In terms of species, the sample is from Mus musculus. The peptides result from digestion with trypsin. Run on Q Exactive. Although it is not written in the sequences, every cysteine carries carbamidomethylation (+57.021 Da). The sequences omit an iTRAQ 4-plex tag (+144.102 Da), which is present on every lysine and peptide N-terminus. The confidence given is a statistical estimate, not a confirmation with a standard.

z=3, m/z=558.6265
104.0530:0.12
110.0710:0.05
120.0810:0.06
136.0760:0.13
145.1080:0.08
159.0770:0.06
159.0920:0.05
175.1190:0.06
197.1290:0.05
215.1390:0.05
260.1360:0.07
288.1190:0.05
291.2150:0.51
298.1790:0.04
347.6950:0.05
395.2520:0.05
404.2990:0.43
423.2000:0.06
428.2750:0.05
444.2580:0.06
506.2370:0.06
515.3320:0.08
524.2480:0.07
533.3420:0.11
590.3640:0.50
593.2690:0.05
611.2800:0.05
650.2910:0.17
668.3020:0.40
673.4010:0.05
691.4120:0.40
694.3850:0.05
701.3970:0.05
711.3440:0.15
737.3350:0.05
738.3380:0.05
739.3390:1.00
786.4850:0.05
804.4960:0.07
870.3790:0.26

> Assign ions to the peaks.
M immonium: 104.0530
Y immonium: 136.0760
tag ion: 145.1080
internal TG: 159.0770
internal LT-H2O: 197.1290
internal LT: 215.1390
b1: 260.1360
internal TGE: 288.1190
y1: 291.2150
y2: 404.2990
b2: 423.2000
b3-H2O: 506.2370
y3-H2O: 515.3320
b3: 524.2480
y3: 533.3420
y4: 590.3640
b4-H2O: 593.2690
b4: 611.2800
b5-H2O: 650.2910
b5: 668.3020
y5-H2O: 673.4010
y5: 691.4120
a6: 711.3440
b6: 739.3390
y6-H2O: 786.4850
y6: 804.4960
b7: 870.3790

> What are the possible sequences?
1. DYTSGAMLTGELK: confident, 99%

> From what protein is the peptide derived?
Tryptophan--tRNA ligase, cytoplasmic (Wars1, P32921), residues 423 to 435.

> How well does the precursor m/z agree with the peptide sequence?
With a calculated m/z of 558.6268, the error comes to -0.5 ppm.